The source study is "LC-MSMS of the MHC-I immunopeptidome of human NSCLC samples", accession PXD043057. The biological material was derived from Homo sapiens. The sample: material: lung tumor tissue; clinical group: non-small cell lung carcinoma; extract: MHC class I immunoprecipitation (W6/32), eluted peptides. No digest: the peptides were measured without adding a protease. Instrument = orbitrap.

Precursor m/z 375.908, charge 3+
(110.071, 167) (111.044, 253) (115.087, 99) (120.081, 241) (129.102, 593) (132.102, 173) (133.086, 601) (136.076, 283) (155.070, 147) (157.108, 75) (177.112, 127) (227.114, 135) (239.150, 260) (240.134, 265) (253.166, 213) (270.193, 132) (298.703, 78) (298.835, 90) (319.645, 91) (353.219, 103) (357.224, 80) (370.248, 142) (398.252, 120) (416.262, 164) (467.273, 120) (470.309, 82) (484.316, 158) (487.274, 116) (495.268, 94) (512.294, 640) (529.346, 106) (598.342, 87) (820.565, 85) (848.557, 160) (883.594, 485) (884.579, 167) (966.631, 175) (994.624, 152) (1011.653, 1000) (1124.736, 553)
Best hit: IRQNIQKIL - 99%
Chemical formula: C50H92N16O13; Calculated mass: 1124.7030 Da; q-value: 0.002; Species: Homo sapiens
Peaks accounted for: 132.10 [y1+ +L] | 270.19 [b2+ +IR] | 398.25 [b3+ +Q] | 512.29 [b4+ +N] | 994.62 [b8+] | 484.32 [y4-NH3+] | 253.17 [b2-NH3+] | 495.27 [b4-NH3+]